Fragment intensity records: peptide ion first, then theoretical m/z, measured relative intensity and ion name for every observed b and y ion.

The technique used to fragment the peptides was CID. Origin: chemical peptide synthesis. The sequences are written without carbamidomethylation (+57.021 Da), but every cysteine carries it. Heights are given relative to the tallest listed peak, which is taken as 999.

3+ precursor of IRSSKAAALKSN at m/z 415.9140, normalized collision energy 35
572.352;999 (b5)
322.198;813 (b6(2+))
532.309;813 (y5)
461.272;610 (y4)
357.224;525 (b3)
603.346;508 (y6)
513.825;491 (b10(2+))
337.695;390 (y7(2+))
393.235;322 (b8(2+))
566.825;305 (y11(2+))
348.188;220 (y3)
557.341;220 (b11(2+))
444.257;203 (b4)
449.777;186 (b9(2+))
286.679;169 (b5(2+))
445.259;152 (y9(2+))
488.775;135 (y10(2+))
674.383;135 (y7)
401.743;119 (y8(2+))
643.389;119 (b6)
302.177;85 (y6(2+))
220.093;68 (y2)
270.192;68 (b2)
231.140;51 (y4(2+))
898.547;51 (b9)
133.061;34 (y1)
266.658;34 (y5(2+))
785.463;17 (b8)

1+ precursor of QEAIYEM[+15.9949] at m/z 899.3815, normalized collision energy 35
458.159;999 (y3)
734.336;759 (b6)
605.293;430 (b5)
571.243;330 (y4)
642.280;320 (y5)
442.230;250 (b4)
295.096;100 (y2)
329.146;100 (b3)
771.323;40 (y6)
258.108;20 (b2)

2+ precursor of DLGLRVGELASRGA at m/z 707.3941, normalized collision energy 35
649.881;999 (y13(2+))
574.331;137 (y6)
859.463;95 (y9)
760.395;84 (y8)
840.457;84 (b8)
593.339;74 (y12(2+))
634.359;63 (b12(2+))
461.247;42 (y5)
555.325;42 (b5)
399.224;32 (b4)
654.393;32 (b6)
662.870;32 (b13(2+))
953.541;32 (b9)
1024.579;32 (b10)
286.140;21 (b3)
508.286;21 (y10(2+))
556.309;21 (b11(2+))
1111.611;21 (b11)
229.118;11 (b2)
356.211;11 (b7(2+))
390.210;11 (y4)
564.828;11 (y11(2+))

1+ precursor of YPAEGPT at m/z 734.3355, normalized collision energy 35
461.203;999 (b4)
518.225;739 (b5)
571.272;490 (y6)
261.123;160 (b2)
403.182;150 (y4)
615.277;150 (b6)
332.160;130 (b3)
474.219;90 (y5)
217.118;70 (y2)
274.140;70 (y3)

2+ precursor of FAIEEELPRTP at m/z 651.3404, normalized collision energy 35
583.356;999 (y5)
542.288;420 (y9(2+))
841.441;410 (y7)
970.484;410 (y8)
719.325;370 (b6)
712.399;340 (y6)
590.282;150 (b5)
461.239;120 (b4)
1083.568;110 (y9)
219.113;100 (b2)
332.197;90 (b3)
485.746;60 (y8(2+))
577.806;50 (y10(2+))
1154.605;10 (y10)

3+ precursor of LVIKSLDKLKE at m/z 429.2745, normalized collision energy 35
537.332;999 (y9(2+))
586.866;160 (y10(2+))
213.160;110 (b2)
480.790;110 (y8(2+))
832.477;80 (y7)
517.334;70 (y4)
569.882;60 (b10(2+))
148.060;40 (y1)
259.171;30 (y4(2+))
385.245;30 (b7(2+))
389.239;30 (y3)
416.742;20 (y7(2+))
541.371;20 (b5)
632.361;20 (y5)
769.482;20 (b7)
276.155;10 (y2)
326.244;10 (b3)
373.226;10 (y6(2+))
454.339;10 (b4)
505.834;10 (b9(2+))
745.445;10 (y6)

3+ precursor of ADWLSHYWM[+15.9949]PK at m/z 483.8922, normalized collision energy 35
632.303;999 (y9(2+))
539.263;120 (y8(2+))
689.816;120 (y10(2+))
187.071;70 (b2)
740.344;50 (y5)
373.151;30 (b3)
439.205;30 (y6(2+))
355.666;20 (b6(2+))
370.675;20 (y5(2+))
577.280;20 (y4)